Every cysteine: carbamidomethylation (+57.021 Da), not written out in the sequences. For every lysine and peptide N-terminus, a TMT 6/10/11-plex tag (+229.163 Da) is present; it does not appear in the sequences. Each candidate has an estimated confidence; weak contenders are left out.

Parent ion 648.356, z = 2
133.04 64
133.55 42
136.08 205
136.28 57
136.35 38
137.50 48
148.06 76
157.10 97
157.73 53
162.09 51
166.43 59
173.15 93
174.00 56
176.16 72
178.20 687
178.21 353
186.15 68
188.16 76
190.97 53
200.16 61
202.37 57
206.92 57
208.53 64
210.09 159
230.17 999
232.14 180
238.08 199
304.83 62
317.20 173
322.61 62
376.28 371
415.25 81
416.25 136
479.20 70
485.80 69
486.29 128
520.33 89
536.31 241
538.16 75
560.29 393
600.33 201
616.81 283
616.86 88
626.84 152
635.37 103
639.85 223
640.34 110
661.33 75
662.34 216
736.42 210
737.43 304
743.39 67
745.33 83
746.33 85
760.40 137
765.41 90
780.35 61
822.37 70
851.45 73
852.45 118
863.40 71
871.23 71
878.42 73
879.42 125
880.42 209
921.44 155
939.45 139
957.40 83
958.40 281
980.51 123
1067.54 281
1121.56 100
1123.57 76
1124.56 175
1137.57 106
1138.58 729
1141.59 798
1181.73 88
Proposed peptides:
1. SQDTVCK, 99%
Mods: only the fixed ones
Bonds covered: 6 of 6
From protein: Tumor necrosis factor receptor superfamily member 3 (Ltbr, P50284)
Order not shown by the fragments: none
Annotation: 230.17: cleaved tag | 560.29: b3 | 376.28: y1 | 536.31: y2 | 736.42: y4 | 317.20: b1 | 760.40: b5 | 635.37: y3 | 661.33: b4 | 851.45: y5 | 133.04: Imm-C(cam)

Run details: Origin (species): Mus musculus. The sample: run type: fraction series; material: liver; genotype: Hlcs floxed; time: 24 h fasted; tmt mix: eGFP-injected control and iCre-injected Hlcs liver knockout; fraction: 16. Digestion: trypsin. Tandem mass spectra were obtained on Orbitrap Fusion Lumos by means of HCD fragmentation.